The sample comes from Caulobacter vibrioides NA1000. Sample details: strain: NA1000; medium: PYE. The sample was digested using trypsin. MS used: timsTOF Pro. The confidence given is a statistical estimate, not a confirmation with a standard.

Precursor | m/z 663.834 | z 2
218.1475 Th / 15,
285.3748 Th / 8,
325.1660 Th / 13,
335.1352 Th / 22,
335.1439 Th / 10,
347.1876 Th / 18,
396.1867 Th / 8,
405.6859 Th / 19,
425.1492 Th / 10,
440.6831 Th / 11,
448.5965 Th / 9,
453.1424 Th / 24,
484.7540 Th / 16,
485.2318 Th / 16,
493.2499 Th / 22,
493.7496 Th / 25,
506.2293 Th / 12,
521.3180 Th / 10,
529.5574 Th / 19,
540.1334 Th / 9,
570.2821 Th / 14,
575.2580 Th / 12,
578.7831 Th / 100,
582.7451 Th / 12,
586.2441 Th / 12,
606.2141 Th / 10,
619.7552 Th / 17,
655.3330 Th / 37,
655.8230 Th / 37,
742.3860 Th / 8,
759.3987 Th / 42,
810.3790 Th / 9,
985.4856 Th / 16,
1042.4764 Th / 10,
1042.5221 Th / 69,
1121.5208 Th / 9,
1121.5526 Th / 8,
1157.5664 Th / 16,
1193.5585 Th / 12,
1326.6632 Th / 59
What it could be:
#1 AVNGPEGNAAVEAK (prob. 99%)
PTMs: none
Elemental formula: C55H91N17O21
Backbone bonds with an ion: 7 of 13
Protein: Serine hydroxymethyltransferase (glyA, Q9A8J6)
Location: 400-413
Taxon: Caulobacter vibrioides
Cleavage: one end was not made by the enzyme
Order taken from the database: A1-V2, P5-E6, G7-A9, A10-V11, A13-K14
Annotated peaks: y2 (218.1475), y3 (347.1876), y10²⁺ (493.2499), y10²⁺ 13C (493.7496), y12²⁺ (578.7831), precursor-NH3²⁺ (655.3330), y8-NH3 (742.3860), y8 (759.3987), b9 (810.3790), y10 (985.4856), y11 (1042.5221), precursor (1326.6632)